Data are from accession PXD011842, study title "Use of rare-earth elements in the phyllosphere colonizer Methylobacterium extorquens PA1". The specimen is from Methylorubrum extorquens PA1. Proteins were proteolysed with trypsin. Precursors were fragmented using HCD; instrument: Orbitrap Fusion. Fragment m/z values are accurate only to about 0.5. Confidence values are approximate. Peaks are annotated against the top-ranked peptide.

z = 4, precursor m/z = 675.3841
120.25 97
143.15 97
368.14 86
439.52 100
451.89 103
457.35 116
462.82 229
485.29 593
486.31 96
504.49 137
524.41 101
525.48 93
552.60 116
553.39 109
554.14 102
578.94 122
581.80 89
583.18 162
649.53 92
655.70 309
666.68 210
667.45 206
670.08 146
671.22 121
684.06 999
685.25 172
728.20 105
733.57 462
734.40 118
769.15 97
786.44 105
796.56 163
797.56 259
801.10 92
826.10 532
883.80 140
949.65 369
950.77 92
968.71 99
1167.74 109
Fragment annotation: 684.06 y14++; 485.29 y4; 826.10 y18++; 733.57 y15++; 949.65 b12; 655.70 y13++; 797.56 y17++; 883.80 y8; 552.60 b7; 769.15 y16++; 143.15 a2; 486.31 y4 isotope; 950.77 b12 isotope; 581.80 b15++
Candidate peptides:
- VAGPIGGIVGGAVGGAVGGVNGVLGIDPGRR, 0.90
Modified residues: none
Calculated mass: 2697.5038 Da
Intensity explained: 56%
Bond coverage: 10 of 30
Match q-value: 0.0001
Source protein: Uncharacterized protein (BK022_14800, A0A1S1P2Z8)
Taxon: Methylorubrum extorquens
Measured neutral mass: 2697.507 Da
Residues whose order the peaks leave open: V1-G7, I8-A12, G19-V23, L24-D27, P28-R31